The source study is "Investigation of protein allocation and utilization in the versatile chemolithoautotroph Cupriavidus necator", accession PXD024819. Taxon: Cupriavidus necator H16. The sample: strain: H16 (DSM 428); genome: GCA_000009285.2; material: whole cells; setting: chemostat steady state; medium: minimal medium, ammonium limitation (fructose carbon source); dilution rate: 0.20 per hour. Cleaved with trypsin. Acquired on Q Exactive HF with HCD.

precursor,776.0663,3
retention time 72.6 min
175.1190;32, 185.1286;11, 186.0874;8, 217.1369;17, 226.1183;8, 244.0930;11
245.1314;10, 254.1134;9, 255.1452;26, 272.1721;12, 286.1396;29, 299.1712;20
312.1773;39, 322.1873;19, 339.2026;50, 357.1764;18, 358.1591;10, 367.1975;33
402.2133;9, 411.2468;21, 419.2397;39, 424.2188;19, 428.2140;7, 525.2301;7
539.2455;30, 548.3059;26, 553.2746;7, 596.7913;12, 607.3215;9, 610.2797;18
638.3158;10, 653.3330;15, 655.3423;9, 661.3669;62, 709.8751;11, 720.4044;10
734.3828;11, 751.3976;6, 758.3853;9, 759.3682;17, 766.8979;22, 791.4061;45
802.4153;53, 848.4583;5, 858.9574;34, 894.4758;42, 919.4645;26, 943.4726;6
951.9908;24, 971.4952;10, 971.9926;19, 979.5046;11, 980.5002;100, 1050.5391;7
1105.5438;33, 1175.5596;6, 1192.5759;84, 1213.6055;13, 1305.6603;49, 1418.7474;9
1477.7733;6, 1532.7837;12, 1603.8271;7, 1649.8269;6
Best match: (-17.03)-QAALGDALANLLSWQGWHVHR, 99%
Modified residues: cyclisation to pyroglutamate on the N-terminus; Molecular formula: C106H156N32O28; Calculated mass: 2325.1767 Da; Precursor error: +0.2 ppm; Intensity explained: 76%; Protein match: Arginine--tRNA ligase (argS, Q0KFB0); Protein's organism: Cupriavidus necator; Observed mass: 2325.177 Da; Order not shown by the fragments: Q1-A3
Identified fragments: 175.1190 = y(1), 185.1286 = int. AL, 186.0874 = int. AN, 226.1183 = a(3), 244.0930 = int. GDA, 254.1134 = b(3), 286.1396 = int. LGD, 299.1712 = int. LAN, 312.1773 = y(2), 339.2026 = a(4), 357.1764 = int. ALGD, 367.1975 = b(4), 411.2468 = y(3), 424.2188 = b(5), 539.2455 = b(6), 548.3059 = y(4), 553.2746 = y(8)(2+), 596.7913 = y(9)(2+), 610.2797 = b(7), 653.3330 = y(10)(2+), 709.8751 = y(11)(2+), 734.3828 = y(5), 758.3853 = y(12)-NH3(2+), 766.8979 = y(12)(2+), 791.4061 = y(6), 802.4153 = y(13)(2+), 858.9574 = y(14)(2+), 894.4758 = y(15)(2+), 919.4645 = y(7), 943.4726 = y(16)-NH3(2+), 951.9908 = y(16)(2+), 971.4952 = y(17)-H2O(2+), 971.9926 = y(17)-NH3(2+), 980.5002 = y(17)(2+), 1105.5438 = y(8), 1175.5596 = y(9)-NH3, 1192.5759 = y(9), 1305.6603 = y(10), 1418.7474 = y(11), 1532.7837 = y(12), 1603.8271 = y(13)